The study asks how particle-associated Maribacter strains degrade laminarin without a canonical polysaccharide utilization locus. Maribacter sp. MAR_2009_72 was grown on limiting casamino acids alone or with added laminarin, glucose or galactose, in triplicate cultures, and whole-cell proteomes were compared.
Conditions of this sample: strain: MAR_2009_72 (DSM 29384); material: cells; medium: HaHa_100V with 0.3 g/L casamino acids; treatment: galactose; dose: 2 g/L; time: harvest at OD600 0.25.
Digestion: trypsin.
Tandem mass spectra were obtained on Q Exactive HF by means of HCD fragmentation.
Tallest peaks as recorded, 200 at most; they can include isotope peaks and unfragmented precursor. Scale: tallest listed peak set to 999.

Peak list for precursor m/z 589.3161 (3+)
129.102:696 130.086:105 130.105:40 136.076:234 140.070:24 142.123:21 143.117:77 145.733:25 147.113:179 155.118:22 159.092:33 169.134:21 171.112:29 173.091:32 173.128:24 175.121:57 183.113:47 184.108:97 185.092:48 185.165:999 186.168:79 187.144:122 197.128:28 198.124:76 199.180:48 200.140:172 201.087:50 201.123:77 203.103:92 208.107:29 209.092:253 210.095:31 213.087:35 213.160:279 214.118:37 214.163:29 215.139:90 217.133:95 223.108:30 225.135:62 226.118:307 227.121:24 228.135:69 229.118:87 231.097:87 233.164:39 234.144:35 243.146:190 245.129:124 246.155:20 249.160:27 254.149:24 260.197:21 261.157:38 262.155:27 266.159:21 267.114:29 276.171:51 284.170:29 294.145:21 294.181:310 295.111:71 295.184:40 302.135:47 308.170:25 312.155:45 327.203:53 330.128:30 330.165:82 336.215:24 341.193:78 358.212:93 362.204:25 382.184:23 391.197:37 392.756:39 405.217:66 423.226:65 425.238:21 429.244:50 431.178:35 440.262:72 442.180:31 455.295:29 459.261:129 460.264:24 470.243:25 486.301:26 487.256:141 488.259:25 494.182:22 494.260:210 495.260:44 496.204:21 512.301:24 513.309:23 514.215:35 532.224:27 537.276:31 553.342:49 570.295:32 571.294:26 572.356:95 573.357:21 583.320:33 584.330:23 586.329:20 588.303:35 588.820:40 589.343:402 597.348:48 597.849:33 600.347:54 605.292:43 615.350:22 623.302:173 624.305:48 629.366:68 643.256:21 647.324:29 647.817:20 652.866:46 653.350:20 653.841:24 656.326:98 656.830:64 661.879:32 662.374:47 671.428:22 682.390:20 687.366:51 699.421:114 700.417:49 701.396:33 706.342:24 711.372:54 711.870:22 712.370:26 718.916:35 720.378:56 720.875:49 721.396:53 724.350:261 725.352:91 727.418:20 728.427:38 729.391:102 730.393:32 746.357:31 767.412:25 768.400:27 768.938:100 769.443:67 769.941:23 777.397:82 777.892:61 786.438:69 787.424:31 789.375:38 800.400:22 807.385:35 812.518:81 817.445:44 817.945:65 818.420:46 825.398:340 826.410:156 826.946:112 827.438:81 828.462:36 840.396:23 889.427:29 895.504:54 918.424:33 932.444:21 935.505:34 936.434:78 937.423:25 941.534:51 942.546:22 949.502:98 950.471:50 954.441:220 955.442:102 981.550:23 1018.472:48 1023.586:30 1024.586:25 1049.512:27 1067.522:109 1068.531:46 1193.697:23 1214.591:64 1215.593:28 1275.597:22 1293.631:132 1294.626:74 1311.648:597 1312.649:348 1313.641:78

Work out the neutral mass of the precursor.
It is 1764.926 Da, since (m/z − 1.00728) × 3 gives that value.

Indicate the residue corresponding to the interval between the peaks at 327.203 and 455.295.
Delta = 128.092; match: lysine (K) (residue mass 128.095).

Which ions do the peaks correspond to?
147.113 y1 +K; 294.181 y2 +F; 423.226 y3 +E; 494.260 y4 +A; 623.302 y5 +E; 312.155 y5(2+); 724.350 y6 +T; 825.398 y7 +T; 954.441 y8 +E; 1067.522 y9 +L; 1214.591 y10 +F; 1311.648 y11 +P; 656.326 y11(2+); 720.378 y12(2+) +K; 777.397 y13(2+) +N; 213.160 b2 +LV; 327.203 b3 +N; 455.295 b4 +K; 699.421 b6 +PF; 129.102 y1-H2O; 130.086 y1-NH3; 276.171 y2-H2O; 405.217 y3-H2O; 605.292 y5-H2O; 706.342 y6-H2O; 807.385 y7-H2O; 936.434 y8-H2O; 937.423 y8-NH3; 1049.512 y9-H2O; 1293.631 y11-H2O; 647.324 y11-H2O(2+); 647.817 y11-NH3(2+); 711.372 y12-H2O(2+); 818.420 y14-NH3(2+); 682.390 b6-NH3; 185.165 a2; 671.428 a6; 583.320 prec-H2O(3+); 173.091 EA-CO internal; 185.092 TT-H2O internal; 201.087 EA internal; 203.103 TT internal; 213.087 ET-H2O internal; 214.118 VN internal; 217.133 PF-CO internal; 231.097 ET internal; 233.164 FL-CO internal; 243.146 NK internal; 245.129 PF internal; 261.157 FL internal; 302.135 TEA internal; 330.128 EAE internal; 358.212 PFL internal; 431.178 TEAE internal; 487.256 PFLE internal; 588.303 PFLET internal; 130.105 y1-H2O isotope; 186.168 a2 isotope; 214.163 b2 isotope; 295.184 y2 isotope; 488.259 PFLE internal isotope; 495.260 y4 isotope; 624.305 y5 isotope; 656.830 y11(2+) isotope; 711.870 y12-H2O(2+) isotope; 712.370 y12-H2O(2+) 2nd isotope; 720.875 y12(2+) isotope; 725.352 y6 isotope; 777.892 y13(2+) isotope; 955.442 y8 isotope; 1068.531 y9 isotope; 1215.593 y10 isotope; 1294.626 y11-H2O isotope; 1312.649 y11 isotope; 1313.641 y11 2nd isotope

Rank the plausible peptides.
LVNKPFLETTEAEFK - 99%